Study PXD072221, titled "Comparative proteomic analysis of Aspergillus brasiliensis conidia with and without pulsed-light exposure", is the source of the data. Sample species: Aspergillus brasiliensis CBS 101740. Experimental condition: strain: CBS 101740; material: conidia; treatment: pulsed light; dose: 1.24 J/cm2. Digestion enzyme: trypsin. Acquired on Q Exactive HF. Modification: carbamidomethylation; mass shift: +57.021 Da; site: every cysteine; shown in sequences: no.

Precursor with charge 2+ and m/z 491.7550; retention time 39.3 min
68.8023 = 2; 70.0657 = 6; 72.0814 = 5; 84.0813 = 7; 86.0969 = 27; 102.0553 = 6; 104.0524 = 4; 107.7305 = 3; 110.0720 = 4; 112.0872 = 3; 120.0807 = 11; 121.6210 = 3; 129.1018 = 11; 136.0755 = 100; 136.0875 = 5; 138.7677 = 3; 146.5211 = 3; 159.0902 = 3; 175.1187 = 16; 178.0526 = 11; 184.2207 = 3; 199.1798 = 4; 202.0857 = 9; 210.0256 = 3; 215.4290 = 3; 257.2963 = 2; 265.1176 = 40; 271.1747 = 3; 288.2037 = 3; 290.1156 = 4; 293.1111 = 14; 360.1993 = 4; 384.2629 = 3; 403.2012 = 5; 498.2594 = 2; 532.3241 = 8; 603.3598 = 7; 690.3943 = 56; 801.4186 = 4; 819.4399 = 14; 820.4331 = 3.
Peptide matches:
* YESAMLLR (prob. 99%)
Chemical formula: C43H71N11O13S; Theoretical neutral mass: 981.4954 Da; Explained intensity: 74%; Source protein: Acetoacetate decarboxylase (ASPBRDRAFT_666359, A0A1L9U340); Protein's organism: Aspergillus brasiliensis; Residues the ladder does not order: M5-L6
Annotation:
ion	m/z
L/I immonium	86.0969
E immonium	102.0553
M immonium	104.0524
R-NH3 immonium	112.0872
Y immonium	136.0755
y1	175.1187
a2	265.1176
y2-NH3	271.1747
y2	288.2037
int(SAM)	290.1156
b2	293.1111
y3-NH3	384.2629
int(SAML)	403.2012
y4	532.3241
y5	603.3598
y6	690.3943
y7-H2O	801.4186
y7	819.4399